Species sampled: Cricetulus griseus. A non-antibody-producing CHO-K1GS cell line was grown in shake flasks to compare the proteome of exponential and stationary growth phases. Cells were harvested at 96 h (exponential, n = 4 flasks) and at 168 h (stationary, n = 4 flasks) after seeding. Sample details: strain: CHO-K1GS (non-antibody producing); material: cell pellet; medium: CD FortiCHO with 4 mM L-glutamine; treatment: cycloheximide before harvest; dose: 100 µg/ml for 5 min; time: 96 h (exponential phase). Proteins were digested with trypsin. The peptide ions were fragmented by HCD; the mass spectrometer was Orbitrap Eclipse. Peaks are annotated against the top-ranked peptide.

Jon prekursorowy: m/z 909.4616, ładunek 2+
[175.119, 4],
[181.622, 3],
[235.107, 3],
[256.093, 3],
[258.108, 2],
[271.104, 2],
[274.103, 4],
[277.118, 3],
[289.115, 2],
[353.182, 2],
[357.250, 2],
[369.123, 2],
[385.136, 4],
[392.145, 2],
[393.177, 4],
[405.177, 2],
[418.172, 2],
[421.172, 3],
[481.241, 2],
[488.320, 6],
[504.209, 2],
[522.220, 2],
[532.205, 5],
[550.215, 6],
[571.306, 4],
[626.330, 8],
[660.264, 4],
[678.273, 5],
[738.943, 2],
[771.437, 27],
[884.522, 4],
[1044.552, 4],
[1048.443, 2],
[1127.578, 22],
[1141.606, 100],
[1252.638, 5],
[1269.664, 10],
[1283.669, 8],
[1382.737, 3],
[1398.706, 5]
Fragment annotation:
y3	357.250
y10	1127.578
y12	1283.669
y13	1382.737
b3	289.115
b3-H2O	271.104
b4-H2O	418.172
First choice: SNSFVGVPNGELEMPLK (0.90)
Theoretical neutral mass: 1816.9029 Da; Precursor mass error: +3.1 ppm; Intensity explained: 14%; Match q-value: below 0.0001; Residues whose order the peaks leave open: S1-S3, G6-V7, P8-M14, P15-K17
Probable co-eluting peptide: GTDFEQPC[+57.0215]LPADSLLR, 2+, precursor 909.94. Ions: y1 175.119, b3 274.103, b4 421.172, y4 488.320, b5 550.215, b6 678.273, y7 771.437, y8 884.522, y9 1044.552, b9 1048.443, y10 1141.606, y11 1269.664, y12 1398.706